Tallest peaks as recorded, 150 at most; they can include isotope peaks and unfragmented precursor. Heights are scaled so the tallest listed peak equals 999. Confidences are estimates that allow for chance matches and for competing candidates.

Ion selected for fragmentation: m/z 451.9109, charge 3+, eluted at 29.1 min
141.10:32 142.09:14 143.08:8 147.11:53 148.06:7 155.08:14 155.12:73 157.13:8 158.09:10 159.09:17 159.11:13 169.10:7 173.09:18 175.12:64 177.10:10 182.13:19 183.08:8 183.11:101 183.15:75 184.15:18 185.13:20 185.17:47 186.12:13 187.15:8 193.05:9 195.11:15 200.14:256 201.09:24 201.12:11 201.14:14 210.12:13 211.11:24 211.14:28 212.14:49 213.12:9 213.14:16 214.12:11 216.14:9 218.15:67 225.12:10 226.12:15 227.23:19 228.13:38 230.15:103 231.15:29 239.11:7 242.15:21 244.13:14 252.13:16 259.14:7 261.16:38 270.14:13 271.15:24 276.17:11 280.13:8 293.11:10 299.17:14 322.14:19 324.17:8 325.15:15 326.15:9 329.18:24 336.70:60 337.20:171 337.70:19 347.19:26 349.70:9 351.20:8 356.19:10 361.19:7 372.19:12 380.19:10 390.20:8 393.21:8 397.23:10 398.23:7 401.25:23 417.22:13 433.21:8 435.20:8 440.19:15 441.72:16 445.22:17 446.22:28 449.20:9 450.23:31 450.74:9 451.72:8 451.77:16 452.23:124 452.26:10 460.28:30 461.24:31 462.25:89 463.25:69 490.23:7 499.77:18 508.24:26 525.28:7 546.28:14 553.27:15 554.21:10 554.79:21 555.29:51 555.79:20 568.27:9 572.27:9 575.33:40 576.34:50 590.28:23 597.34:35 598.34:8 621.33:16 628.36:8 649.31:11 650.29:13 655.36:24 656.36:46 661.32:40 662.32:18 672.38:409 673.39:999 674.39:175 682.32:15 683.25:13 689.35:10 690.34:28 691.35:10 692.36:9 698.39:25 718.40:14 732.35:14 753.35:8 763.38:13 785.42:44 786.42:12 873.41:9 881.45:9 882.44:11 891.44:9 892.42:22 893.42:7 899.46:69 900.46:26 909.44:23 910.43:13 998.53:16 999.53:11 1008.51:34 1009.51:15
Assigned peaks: y1 at 147.11; a2 at 200.14; y2-NH3 at 201.12; a2 isotope at 201.14; b2-H2O at 210.12; b2-NH3 at 211.11; y2 at 218.15; b2 at 228.13; y5²⁺ at 299.17; int(STH) at 326.15; y3-H2O at 329.18; y3 at 347.19; y6²⁺ at 349.70; b3 at 356.19; int(HIE) at 380.19; y7²⁺ at 393.21; int(NSTH) at 440.19; y8-NH3²⁺ at 441.72; y8²⁺ at 450.23; y8²⁺ isotope at 450.74; y4 at 460.28; y9²⁺ at 499.77; y10-H2O²⁺ at 554.79; y10-NH3²⁺ at 555.29; y10-NH3²⁺ isotope at 555.79; y5 at 597.34; y5 isotope at 598.34; y6 at 698.39; y7 at 785.42; y7 isotope at 786.42; y8-H2O at 881.45; y8-NH3 at 882.44; y8 at 899.46; y8 isotope at 900.46; y9 at 998.53; y9 isotope at 999.53
Peptide call: NLQVNSTHIEAK (0.99)
Modifications: none
Formula: C57H96N18O20
Monoisotopic mass: 1352.7048 Da
Bond coverage: 10 of 11
From protein: Nucleosome assembly protein 1-like 4b isoform X1 (nap1l4b, A0AC58FZ21)
Taxon: Danio rerio
Likely also present: SKYEIAAEAENK, charge 3, m/z 451.56; its peaks: b2 at 216.14; y2 at 261.16; y3 at 390.20; y4 at 461.24; b4 at 508.24; y5 at 590.28; b5 at 621.33; y6 at 661.32; b6 at 692.36; y7 at 732.35

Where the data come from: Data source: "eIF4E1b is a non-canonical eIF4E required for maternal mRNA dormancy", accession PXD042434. Sampled organism(s): Danio rerio. Protein digestion was performed with trypsin. The technique used to fragment the peptides was HCD.